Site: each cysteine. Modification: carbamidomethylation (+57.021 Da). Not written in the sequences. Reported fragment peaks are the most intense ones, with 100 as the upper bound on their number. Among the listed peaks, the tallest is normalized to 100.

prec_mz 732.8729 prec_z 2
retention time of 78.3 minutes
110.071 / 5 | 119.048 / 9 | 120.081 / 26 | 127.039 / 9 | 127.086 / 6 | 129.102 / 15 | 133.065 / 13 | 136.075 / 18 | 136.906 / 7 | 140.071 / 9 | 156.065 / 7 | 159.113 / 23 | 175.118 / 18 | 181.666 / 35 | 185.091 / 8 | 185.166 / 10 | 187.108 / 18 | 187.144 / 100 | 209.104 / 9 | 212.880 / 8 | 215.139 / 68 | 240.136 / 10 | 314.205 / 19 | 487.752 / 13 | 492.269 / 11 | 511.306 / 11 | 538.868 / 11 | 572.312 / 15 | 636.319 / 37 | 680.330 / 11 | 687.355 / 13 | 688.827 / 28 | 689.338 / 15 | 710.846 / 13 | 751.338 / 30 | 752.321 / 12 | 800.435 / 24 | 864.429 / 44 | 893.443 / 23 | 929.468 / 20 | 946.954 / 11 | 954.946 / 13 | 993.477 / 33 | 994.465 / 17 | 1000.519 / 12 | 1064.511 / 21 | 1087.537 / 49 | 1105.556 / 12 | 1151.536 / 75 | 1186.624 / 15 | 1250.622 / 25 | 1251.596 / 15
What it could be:
1. TLVSAELDGSLGM(ox)R - 0.99
Modifications: oxidation on M13 | Formula: C60H105N17O23S | Monoisotopic mass: 1463.7290 Da | Precursor mass error: +1.5 ppm | Share of listed intensity explained: 57% | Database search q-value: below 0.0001 | Protein match: Sensor histidine kinase PdtaS (pdtaS, P9WGL5) | Position in protein: 465-478 | Observed mass: 1463.731 Da | Residues whose order the peaks leave open: T1-L2, G9-S10, L11-M13
Fragment matches:
187.144 a2
1151.536 y11
215.139 b2
1087.537 y11-CH4SO
864.429 y8
636.319 y6
993.477 y9
751.338 y7
1250.622 y12
800.435 y8-CH4SO
159.113 internal VS-CO
1064.511 y10
929.468 y9-CH4SO
314.205 b3
175.118 y1
187.108 internal VS
492.269 y4

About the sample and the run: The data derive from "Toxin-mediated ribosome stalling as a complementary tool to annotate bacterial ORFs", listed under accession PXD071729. Sample organism: Mycobacterium tuberculosis H37Rv. Digestion: trypsin. The instrument in this experiment was Orbitrap Eclipse.